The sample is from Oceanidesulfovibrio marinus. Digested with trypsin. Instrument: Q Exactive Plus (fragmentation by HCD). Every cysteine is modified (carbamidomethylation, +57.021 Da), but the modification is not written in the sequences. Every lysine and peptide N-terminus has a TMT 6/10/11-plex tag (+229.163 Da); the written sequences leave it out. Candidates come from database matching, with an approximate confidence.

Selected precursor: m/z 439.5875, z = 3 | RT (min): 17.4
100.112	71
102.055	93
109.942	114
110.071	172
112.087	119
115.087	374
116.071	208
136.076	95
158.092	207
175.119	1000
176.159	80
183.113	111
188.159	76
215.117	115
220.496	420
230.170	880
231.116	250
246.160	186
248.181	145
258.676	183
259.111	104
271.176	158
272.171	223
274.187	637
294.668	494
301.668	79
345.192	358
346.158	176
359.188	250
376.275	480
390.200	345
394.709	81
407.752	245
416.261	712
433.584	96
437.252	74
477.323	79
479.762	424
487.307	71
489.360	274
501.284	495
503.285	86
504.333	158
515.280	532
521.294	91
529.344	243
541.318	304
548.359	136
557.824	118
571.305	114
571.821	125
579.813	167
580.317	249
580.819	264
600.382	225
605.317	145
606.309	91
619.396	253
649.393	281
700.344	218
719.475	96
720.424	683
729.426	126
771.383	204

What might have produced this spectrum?
SRDEALGALR
ID confidence: confident

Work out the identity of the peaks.
imm(E)	102.055
imm(R-17)	112.087
y1-17	158.092
y1	175.119
tag ion	230.170
y2-17	271.176
b3^2+	294.668
b4^2+	359.188
b5^2+	394.709
y4	416.261
precursor-18^3+	433.584
b7^2+	479.762
b8^2+	515.280
y5	529.344
b3-17	571.305
b9^2+	571.821
y6	600.382
b4-17	700.344
y7	729.426
b5-17	771.383

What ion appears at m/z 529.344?
m/z 529.344 is identified as y5, representing the last 5 residues (LGALR), charge 1+.